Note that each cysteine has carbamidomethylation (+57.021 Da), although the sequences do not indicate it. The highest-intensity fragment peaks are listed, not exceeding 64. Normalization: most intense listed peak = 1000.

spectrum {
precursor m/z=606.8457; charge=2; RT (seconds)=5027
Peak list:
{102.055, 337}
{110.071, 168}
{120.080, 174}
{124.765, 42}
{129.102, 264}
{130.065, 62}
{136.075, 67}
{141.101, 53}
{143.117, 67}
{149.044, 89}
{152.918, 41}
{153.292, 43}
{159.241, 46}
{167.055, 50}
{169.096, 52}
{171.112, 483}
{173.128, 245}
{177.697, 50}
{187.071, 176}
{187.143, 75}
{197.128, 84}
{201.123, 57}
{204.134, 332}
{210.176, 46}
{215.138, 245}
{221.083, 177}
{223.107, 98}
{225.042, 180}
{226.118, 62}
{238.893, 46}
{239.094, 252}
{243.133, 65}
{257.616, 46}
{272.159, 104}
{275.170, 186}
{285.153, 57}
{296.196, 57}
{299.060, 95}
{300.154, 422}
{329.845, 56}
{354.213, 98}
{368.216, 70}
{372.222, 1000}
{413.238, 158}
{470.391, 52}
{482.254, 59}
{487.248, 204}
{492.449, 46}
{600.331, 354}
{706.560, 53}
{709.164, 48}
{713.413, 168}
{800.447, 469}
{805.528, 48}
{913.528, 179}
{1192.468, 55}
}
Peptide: LGELSLLDPAGK
Reliability: 0.99
Mods: none
Share of listed intensity explained: 70%
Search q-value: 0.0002
Protein: arginine kinase (Bm4803, A0A0H5S1A6)
Location: 146-157
Species: Brugia malayi
Order taken from the database: L1-G2, G11-K12
Explained peaks: immonium E at 102.06 | y1-H2O at 129.10 | internal-PA-CO at 141.10 | a2 at 143.12 | internal-PA at 169.10 | b2 at 171.11 | internal-LS-CO at 173.13 | internal-GE at 187.07 | internal-LS at 201.12 | y2 at 204.13 | internal-EL-CO at 215.14 | internal-PAG at 226.12 | internal-EL at 243.13 | a3 at 272.16 | y3 at 275.17 | b3 at 300.15 | y4-H2O at 354.21 | y4 at 372.22 | b4 at 413.24 | b5-H2O at 482.25 | y5 at 487.25 | y6 at 600.33 | y7 at 713.41 | y8 at 800.45 | y9 at 913.53

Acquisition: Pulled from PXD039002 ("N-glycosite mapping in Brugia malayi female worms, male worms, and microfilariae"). Organism: Brugia malayi. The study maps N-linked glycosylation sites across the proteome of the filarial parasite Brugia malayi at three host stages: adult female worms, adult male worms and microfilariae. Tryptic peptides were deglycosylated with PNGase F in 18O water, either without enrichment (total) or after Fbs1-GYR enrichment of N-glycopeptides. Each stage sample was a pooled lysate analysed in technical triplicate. Worm lysis in SDS/DTT, FASP trypsin digestion, optional Fbs1-GYR N-glycopeptide enrichment, PNGase F deglycosylation in 18O water; nanoLC C18 (Aurora 25 cm) 180 min gradient, Q Exactive, top-10 stepped-energy HCD, technical triplicates. The sample: material: whole worms; time: adult female; treatment: PNGase F deglycosylation in 18O water; extract: total tryptic peptides (no enrichment). Digestion was done with trypsin. Fragmentation was carried out by HCD, with Q Exactive as the instrument.